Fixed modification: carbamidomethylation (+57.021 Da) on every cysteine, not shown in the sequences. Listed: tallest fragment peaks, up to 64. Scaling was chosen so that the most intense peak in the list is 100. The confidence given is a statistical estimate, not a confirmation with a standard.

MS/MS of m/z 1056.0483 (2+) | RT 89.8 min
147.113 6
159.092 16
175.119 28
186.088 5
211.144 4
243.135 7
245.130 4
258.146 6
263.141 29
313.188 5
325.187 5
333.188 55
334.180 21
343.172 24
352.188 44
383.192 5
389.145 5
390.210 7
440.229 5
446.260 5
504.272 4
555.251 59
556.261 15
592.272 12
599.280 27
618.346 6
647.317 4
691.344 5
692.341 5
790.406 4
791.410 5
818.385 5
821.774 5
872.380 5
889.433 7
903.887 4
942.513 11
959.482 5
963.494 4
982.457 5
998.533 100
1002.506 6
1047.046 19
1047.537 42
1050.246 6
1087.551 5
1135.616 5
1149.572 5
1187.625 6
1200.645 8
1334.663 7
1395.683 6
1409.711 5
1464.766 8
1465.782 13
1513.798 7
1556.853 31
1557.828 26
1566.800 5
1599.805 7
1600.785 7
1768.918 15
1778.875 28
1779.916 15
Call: DARPDAATLLQAAAVAAGDASR
Confidence in the match: 0.90
Other possibilities: none
PTMs: none
Molecular formula: C87H147N29O32
Monoisotopic mass: 2110.0767 Da
Backbone bonds with an ion: 10 of 21
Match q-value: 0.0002
Protein match: Polyketide synthase type I (MXAN_4301, Q1D4E7)
Location: 605-626
Species: Myxococcus xanthus
Precursor neutral mass: 2110.082 Da
Residues the ladder does not order: A2-R3, A6-L9, A12-V15, A16-D19, A20-S21
Annotation:
mz,ion
175.119,y1
333.188,y3
647.317,y7
959.482,y11
1087.551,y12
1200.645,y13
1556.853,y17
1768.918,y19
998.533,y21 2+
343.172,b3
440.229,b4
555.251,b5
1464.766,b15
1778.875,b19
1047.046,precursor-H2O 2+
1047.537,precursor-NH3 2+
313.188,internal-LQA

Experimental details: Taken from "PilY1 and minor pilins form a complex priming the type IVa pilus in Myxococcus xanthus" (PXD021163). Species of origin: Myxococcus xanthus DK 1622. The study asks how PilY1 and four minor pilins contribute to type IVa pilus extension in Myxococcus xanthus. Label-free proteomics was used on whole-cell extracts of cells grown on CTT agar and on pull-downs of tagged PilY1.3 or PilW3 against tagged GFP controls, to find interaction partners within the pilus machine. Experimental condition: strain: DK1622 derivative. Digestion protease: trypsin. Analysis was carried out on Q Exactive.